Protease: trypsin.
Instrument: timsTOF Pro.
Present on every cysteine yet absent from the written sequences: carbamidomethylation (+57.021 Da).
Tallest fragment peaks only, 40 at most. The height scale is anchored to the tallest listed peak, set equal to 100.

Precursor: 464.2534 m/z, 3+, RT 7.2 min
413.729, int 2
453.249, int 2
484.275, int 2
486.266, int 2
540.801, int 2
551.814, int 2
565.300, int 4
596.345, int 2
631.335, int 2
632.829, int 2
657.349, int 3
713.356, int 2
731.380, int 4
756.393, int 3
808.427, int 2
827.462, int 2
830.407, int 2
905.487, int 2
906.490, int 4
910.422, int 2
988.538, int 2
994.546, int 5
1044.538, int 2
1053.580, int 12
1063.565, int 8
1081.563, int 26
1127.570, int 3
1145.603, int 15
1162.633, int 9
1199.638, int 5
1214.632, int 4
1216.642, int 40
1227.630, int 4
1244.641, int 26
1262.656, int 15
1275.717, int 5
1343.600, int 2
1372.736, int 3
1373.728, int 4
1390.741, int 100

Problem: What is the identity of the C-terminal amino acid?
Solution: Lysine, written K.

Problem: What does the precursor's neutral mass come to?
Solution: Multiplying (m/z − 1.00728) by 3 gives a neutral mass of 1389.738 Da.

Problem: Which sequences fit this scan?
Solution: DITRPSRPASYK
How sure: 99%

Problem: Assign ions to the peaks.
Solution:
413.729	b7++
453.249	y8++
486.266	b4
565.300	y5
808.427	y7
905.487	y8
906.490	b8-NH3
994.546	b9
1053.580	a10
1063.565	b10-H2O
1081.563	b10
1145.603	y10-NH3
1162.633	y10
1216.642	a11
1227.630	b11-NH3
1244.641	b11
1275.717	y11
1390.741	prec

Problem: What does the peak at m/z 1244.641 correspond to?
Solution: Peak m/z 1244.641 -> b11: the first 11 residues (DITRPSRPASY), charge 1+.

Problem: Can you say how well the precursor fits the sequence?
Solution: By calculation the m/z is 464.2528, which means an error of +1.4 ppm.